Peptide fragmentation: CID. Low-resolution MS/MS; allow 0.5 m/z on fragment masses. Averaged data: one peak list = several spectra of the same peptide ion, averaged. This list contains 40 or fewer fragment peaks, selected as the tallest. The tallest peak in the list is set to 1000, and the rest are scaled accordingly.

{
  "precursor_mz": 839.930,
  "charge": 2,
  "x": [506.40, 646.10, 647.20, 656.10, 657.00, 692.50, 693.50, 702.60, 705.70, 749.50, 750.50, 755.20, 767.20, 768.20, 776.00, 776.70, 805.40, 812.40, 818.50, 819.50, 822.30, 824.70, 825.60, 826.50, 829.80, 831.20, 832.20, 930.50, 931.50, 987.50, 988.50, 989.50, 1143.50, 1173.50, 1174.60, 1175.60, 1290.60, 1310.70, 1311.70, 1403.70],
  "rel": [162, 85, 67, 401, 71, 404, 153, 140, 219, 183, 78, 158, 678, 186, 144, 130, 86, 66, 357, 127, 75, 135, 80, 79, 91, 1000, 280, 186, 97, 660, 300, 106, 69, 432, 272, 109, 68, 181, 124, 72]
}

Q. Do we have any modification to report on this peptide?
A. Yes. The peptide carries the following: carbamidomethylation on C9.

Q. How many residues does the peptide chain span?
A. The peptide has 14 residues.

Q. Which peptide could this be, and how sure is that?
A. AVVVHWGPC(cam)HFLEK - confident, 99%

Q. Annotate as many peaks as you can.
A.
ion	m/z
y7	930.50
y8	987.50
y9	1173.50
y10	1310.70
y10(2+)	656.10
y11(2+)	705.70
y12(2+)	755.20
b5	506.40
b6	692.50
b7	749.50
b10	1143.50
b11	1290.60
b11(2+)	646.10
b12	1403.70
b12(2+)	702.60
b13(2+)	767.20
parent-18(2+)	831.20
b6 isotope	693.50
b7 isotope	750.50
y7 isotope	931.50
y8 isotope	988.50
y9 isotope	1174.60
y10 isotope	1311.70

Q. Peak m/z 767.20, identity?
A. The identity of the m/z 767.20 peak is b13(2+): the first 13 residues (AVVVHWGPCHFLE), charge 2+.

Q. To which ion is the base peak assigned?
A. Assignment for m/z 831.20: parent-18(2+), i.e. the whole peptide after loss of water.